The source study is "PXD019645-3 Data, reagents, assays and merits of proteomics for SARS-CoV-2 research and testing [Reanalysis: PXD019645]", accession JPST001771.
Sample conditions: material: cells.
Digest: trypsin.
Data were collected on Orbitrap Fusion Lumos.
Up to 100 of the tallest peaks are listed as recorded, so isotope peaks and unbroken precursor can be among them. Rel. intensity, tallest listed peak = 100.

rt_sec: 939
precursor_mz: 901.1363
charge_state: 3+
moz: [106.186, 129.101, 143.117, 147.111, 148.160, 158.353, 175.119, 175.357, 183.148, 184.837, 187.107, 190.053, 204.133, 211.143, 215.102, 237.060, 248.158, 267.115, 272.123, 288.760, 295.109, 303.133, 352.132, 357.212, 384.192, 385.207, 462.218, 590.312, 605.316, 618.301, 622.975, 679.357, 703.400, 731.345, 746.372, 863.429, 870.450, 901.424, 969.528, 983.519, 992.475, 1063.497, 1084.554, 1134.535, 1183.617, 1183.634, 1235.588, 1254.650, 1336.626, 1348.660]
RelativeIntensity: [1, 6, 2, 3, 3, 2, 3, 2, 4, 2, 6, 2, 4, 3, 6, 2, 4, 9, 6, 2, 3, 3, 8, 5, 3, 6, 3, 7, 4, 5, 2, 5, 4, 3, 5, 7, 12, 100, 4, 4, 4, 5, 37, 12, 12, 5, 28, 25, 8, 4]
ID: DVGLVKEEVDVAVITAAEC(+57.02)LKEEGK
Match confidence: 0.99
Alternatives: none close
Mods: carbamidomethylation on C19 | Theoretical neutral mass: 2700.3892 Da | Bond coverage: 19 of 24 | Precursor neutral mass: 2700.387 Da | Order not fixed by the main ion series: D1-V2, V5-E8
Peak assignments: 1084.554 b10+, 1235.588 y11+, 1254.650 b12+, 1134.535 y10+, 1183.617 b11+, 870.450 b8+, 863.429 y7+, 590.312 y5+, 385.207 b4+, 272.123 b3+, 215.102 b2+, 187.107 a2+, 129.101 y1-H2O+, 1063.497 y9+, 618.301 y11++, 357.212 a4+, 703.400 y6+, 1348.660 y12+, 969.528 b9+, 992.475 y8+, 204.133 y2+, 462.218 y4+, 147.111 y1+